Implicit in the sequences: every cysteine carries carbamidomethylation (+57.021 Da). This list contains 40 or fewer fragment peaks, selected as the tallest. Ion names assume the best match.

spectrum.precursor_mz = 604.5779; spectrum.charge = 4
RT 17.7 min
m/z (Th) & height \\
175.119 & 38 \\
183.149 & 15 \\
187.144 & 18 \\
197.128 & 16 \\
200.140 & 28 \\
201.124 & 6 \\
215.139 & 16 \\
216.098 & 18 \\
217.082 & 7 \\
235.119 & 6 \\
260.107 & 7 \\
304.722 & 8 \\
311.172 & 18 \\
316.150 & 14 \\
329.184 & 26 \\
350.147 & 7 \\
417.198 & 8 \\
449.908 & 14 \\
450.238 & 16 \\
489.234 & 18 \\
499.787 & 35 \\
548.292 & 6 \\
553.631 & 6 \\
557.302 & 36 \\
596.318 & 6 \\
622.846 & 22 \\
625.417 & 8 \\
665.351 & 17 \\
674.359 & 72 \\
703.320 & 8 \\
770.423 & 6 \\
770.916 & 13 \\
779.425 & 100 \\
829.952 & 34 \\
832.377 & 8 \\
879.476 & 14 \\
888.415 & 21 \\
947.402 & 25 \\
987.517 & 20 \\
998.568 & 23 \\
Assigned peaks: 175.119 [y1], 187.144 [a2], 197.128 [b2-H2O], 201.124 [internal-VT], 215.139 [b2], 216.098 [internal-TN], 217.082 [internal-TD], 235.119 [internal-PH], 311.172 [b3-H2O], 316.150 [internal-TDV], 329.184 [b3], 350.147 [internal-PHN[Deamidated]], 417.198 [internal-TDVT], 449.908 [y11³⁺], 450.238 [y11³⁺ iso1], 499.787 [y8²⁺], 553.631 [y14³⁺], 557.302 [y9²⁺], 625.417 [y5], 674.359 [y11²⁺], 770.916 [y13-NH3²⁺], 779.425 [y13²⁺], 829.952 [y14²⁺], 879.476 [y15²⁺], 987.517 [y17²⁺], 998.568 [y8]
Candidates, best first:
  ITNITDVTPIPHN[Deamidated]GCRPPKKR, almost certain
Calculated mass: 2414.2852 Da | Explained intensity: 75% | Backbone bonds with an ion: 11 of 20 | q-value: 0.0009

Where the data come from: For digestion, trypsin was used. Instrument and fragmentation method: Q Exactive, HCD.